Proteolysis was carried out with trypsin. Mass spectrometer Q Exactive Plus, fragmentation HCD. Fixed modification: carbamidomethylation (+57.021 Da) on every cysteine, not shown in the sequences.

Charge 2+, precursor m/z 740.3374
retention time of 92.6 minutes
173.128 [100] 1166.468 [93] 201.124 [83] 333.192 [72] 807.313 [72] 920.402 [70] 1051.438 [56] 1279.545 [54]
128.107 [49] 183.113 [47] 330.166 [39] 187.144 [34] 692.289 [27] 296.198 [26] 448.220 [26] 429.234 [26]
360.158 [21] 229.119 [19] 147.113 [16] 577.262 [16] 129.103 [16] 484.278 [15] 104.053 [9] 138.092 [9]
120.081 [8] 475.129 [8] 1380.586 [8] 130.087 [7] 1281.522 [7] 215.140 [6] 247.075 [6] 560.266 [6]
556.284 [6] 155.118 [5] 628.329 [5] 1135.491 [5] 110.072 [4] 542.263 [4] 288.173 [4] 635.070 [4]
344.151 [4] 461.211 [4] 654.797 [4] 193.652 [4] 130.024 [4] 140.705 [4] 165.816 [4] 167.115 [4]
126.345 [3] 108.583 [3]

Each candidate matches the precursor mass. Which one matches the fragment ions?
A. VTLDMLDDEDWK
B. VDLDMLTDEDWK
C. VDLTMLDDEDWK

Candidate A, VTLDMLDDEDWK. The number of matched b and y ions is 13 for A, 6 for B and 11 for C.

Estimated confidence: very strong, 99%
Ion assignments: {"a_2": 173.128, "y_9": 1166.468, "b_2": 201.124, "y_2": 333.192, "y_6": 807.313, "y_7": 920.402, "y_8": 1051.438, "y_10": 1279.545, "b_2-H2O": 183.113, "internal-TLD": 330.166, "internal-TL-CO": 187.144, "y_5": 692.289, "b_3-H2O": 296.198, "y_3": 448.220, "b_4": 429.234, "internal-LDM": 360.158, "internal-LD": 229.119, "y_1": 147.113, "y_4": 577.262, "y_1-H2O": 129.103, "imm. M": 104.053, "internal-DDED": 475.129, "y_11": 1380.586, "y_1-NH3": 130.087, "internal-TL": 215.140, "internal-DM": 247.075, "b_5-H2O": 542.263}